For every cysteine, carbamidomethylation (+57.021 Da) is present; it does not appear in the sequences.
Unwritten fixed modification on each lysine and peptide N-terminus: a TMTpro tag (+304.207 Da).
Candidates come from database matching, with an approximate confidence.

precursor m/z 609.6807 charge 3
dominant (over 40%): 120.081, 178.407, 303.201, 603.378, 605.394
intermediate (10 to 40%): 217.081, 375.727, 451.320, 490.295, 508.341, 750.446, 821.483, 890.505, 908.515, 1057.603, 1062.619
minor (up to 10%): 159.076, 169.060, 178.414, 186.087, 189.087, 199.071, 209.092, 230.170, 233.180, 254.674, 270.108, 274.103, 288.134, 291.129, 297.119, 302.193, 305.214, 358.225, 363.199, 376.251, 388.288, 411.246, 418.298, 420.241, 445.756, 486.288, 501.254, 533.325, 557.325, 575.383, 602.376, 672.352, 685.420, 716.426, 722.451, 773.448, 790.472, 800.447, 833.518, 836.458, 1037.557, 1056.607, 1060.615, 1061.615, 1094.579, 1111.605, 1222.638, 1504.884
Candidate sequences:
#1 ANLFASEGQPGK [0.99]
Molecular formula: C69[13C]14H133N17[15N]4O24
Calculated monoisotopic mass: 1826.0183 Da
Explained intensity: 68%
Bond coverage: 11 of 11
Protein: Ester hydrolase C11orf54 (C11orf54, Q9H0W9)
Organism: Homo sapiens
Specificity: one end was not made by the enzyme
Fragment ions: 120.081: immonium F | 159.076: internal AS | 186.087: internal GQ | 189.087: internal SE-CO | 199.071: internal SE-H2O | 217.081: internal SE | 254.674: y2++ | 274.103: internal SEG | 303.201: y3++ | 305.214: intact tag | 376.251: b1 | 451.320: y1 | 490.295: b2 | 508.341: y2 | 575.383: a3 | 603.378: b3 | 605.394: y3 | 716.426: y4-NH3 | 722.451: a4 | 750.446: b4 | 773.448: y5-NH3 | 790.472: y5 | 821.483: b5 | 890.505: b6-H2O | 908.515: b6 | 1037.557: b7 | 1094.579: b8 | 1222.638: b9

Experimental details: Source species: Homo sapiens. The sample: strain: HCT116; material: cell lysate; extract: soluble fraction after 48-58 °C heat gradient; multiplexed treatments: water control, O-acetyl-ADP-ribose, ADP-ribose, nicotinamide, NAD, AMP (1 mM each). Protease used: trypsin. The mass spectrometer used was Orbitrap Fusion Lumos, with HCD as the fragmentation method.